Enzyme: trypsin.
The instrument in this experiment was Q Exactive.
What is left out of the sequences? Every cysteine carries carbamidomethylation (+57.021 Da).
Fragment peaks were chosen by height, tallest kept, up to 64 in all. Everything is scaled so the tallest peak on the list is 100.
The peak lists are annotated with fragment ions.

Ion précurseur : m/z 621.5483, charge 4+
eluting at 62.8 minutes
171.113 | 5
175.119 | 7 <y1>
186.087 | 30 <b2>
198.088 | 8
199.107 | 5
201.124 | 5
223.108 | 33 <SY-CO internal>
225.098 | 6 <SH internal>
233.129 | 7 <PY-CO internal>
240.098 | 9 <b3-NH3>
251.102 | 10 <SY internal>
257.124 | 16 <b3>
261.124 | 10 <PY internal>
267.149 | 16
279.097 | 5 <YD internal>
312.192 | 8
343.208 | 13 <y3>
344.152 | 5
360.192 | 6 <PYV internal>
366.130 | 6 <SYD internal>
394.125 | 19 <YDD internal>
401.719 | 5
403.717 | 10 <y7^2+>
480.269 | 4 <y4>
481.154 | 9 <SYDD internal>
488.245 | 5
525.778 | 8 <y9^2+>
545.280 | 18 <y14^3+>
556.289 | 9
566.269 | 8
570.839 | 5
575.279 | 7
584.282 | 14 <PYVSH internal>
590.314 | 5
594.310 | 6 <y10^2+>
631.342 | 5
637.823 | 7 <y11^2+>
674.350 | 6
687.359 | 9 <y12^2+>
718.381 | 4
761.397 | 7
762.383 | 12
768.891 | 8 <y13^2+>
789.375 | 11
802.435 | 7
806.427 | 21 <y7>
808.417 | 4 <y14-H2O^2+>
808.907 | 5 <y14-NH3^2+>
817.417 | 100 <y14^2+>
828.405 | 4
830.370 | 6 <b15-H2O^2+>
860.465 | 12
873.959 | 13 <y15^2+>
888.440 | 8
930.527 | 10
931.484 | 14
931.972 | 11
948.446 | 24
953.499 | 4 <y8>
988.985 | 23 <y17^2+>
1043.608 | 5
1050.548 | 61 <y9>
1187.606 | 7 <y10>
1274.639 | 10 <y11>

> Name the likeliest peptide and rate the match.
NAASYDDLPYVSHPFPQTHPAR - high
Looks chimeric with: HPIVGEGAVIVDVSPSER, charge 3, m/z 621.00; its peaks: 488.245 -> y4 | 575.279 -> y5 | 674.350 -> y6 | 761.397 -> b8 | 789.375 -> y7 | 860.465 -> b9 | 888.440 -> y8